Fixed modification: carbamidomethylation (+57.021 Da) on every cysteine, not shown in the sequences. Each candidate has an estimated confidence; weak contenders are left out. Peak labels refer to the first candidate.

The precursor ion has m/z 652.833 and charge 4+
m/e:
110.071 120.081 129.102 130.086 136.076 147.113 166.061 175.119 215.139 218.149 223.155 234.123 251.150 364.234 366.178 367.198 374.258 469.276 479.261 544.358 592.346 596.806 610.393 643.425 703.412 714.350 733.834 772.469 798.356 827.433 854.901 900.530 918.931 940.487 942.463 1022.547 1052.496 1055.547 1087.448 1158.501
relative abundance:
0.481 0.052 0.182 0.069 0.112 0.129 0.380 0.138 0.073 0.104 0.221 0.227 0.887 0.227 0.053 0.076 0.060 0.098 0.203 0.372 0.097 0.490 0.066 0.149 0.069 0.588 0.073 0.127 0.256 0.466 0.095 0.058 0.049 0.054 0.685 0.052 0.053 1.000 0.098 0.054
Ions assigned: imm H (110.071), imm Y (136.076), y1 (175.119), a2 (215.139), y3 (374.258), y5 (544.358), y6 (643.425), b14(2+) (733.834), y7 (772.469), b15(2+) (798.356), b16(2+) (854.901), y8 (900.530), b17(2+) (918.931), b11 (1052.496)
Candidates, best first:
* LEEGHSSAVAAHYNELQEVGLAKR	0.90
Modified residues: none; Elemental formula: C112H178N34O38; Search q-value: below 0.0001; Organism: Mus musculus

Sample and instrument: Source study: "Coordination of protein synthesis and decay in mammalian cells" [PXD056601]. In terms of species, the sample is from Mus musculus. Peptides were produced with trypsin as the protease. Instrument: Orbitrap Exploris 480; fragmentation: HCD.